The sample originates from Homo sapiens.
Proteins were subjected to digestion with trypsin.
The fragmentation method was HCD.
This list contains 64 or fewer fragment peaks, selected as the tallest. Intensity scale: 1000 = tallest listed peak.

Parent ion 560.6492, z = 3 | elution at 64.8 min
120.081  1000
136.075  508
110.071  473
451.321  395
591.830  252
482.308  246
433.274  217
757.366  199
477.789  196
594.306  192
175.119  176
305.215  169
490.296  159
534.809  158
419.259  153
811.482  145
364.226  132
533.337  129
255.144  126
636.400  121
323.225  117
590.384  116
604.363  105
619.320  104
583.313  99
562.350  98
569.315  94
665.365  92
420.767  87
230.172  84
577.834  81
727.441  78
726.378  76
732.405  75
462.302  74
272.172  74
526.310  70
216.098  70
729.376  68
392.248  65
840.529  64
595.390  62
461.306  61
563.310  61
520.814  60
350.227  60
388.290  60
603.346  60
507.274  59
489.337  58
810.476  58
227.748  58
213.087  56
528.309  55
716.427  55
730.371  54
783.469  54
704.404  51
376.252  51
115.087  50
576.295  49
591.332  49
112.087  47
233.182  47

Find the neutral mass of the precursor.
A neutral mass of 1678.926 Da follows from (m/z − 1.00728) × 3.

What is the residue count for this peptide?
The peptide is 12 residues long.

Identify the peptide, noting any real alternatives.
1) [+304.2071]-SDSYISQLPLPR (0.99)

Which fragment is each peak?
- 175.119: y1
- 272.172: y2
- 482.308: y4
- 595.390: y5
- 810.476: y7
- 392.248: b1
- 507.274: b2
- 594.306: b3
- 757.366: b4
- 255.144: y2-NH3
- 534.809: y9-H2O^2
- 576.295: b3-H2O
- 729.376: a4
- 112.087: R-NH3 immonium
- 136.075: Y immonium
- 305.215: cleaved tag

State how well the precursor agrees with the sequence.
m/z calculated: 560.6478. Resulting error: +2.6 ppm.

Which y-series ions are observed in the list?
y1, y2, y4, y5 and y7.

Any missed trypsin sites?
Count: 0.